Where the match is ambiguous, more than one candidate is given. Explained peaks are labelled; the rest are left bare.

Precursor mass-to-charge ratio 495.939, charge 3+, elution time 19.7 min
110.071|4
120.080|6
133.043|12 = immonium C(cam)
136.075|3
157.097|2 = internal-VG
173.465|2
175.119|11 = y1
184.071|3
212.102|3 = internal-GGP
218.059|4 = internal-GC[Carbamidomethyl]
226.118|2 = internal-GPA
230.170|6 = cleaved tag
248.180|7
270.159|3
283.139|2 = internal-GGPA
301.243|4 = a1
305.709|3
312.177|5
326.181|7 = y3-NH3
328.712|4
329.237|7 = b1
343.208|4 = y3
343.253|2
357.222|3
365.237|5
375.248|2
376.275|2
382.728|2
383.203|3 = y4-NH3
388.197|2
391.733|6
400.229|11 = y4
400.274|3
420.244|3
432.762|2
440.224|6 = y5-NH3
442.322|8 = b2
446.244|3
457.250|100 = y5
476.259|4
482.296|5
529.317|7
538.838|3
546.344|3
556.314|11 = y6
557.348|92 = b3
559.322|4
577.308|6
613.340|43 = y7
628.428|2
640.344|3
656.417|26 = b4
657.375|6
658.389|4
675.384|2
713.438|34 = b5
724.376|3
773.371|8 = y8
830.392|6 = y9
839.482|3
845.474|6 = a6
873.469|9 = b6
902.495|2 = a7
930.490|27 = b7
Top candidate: [TMT6plex]-VLDVGC[Carbamidomethyl]GVGGPAR
Probability: 0.99
Also possible: none in contention
Intensity explained: 78%
Bonds covered: 11 of 12
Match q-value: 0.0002
Protein's organism: Chaetomium thermophilum
Precursor neutral mass: 1484.795 Da
Residues the ladder does not order: P11-A12

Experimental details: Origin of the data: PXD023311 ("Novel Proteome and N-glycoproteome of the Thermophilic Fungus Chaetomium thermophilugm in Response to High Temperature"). The sample analysed here came from Thermochaetoides thermophila. Sample conditions: strain: CGMCC 3.17990; material: mycelium; medium: CCM medium; time: 3 days growth; temperature: 30, 50 and 55 °C mixed in one TMT set; fraction: 10. The digesting enzyme was trypsin. Fragmentation was carried out by HCD, with Q Exactive Plus as the instrument.